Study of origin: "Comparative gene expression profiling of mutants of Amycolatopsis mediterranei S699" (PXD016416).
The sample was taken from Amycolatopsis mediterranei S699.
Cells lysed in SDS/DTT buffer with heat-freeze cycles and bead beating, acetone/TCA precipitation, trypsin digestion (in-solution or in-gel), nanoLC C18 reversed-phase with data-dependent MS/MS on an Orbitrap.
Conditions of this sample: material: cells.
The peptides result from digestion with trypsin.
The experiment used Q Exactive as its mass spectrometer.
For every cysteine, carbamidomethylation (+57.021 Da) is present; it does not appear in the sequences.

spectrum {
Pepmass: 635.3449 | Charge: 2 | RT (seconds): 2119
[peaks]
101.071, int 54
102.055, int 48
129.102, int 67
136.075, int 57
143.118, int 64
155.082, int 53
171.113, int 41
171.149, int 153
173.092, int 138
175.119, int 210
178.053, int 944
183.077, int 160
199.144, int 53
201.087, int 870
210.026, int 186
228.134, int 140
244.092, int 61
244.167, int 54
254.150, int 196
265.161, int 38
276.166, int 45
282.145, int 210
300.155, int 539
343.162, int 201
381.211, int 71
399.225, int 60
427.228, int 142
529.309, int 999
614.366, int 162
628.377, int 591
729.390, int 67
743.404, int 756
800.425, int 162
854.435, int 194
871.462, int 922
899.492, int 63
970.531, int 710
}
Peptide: EAVVQDVPGVTR
Certainty: 99%
Modifications: none | Chemical formula: C54H92N16O19 | Calculated monoisotopic mass: 1268.6725 Da | Matched intensity: 81% | Backbone bonds with an ion: 8 of 11 | From protein: GTPase Der (der, A0A9R0P1I5) | Protein's organism: Amycolatopsis mediterranei | Observed mass: 1268.675 Da
Assignments:
ion	m/z
y1	175.12
y2	276.17
y5	529.31
y6	628.38
y7	743.40
y8	871.46
y9	970.53
b2	201.09
b3	300.16
b4	399.23
y8-NH3	854.44
y8-H2O++	427.23
b2-H2O	183.08
b3-H2O	282.15
b4-H2O	381.21
a1	102.06
a2	173.09
int(AV-CO)	143.12
int(PG)	155.08
int(AV)	171.11
int(VV-CO)	171.15
int(VV)	199.14
int(VQ)	228.13
int(QD)	244.09
int(VPG)	254.15
int(VQD)	343.16
imm Q	101.07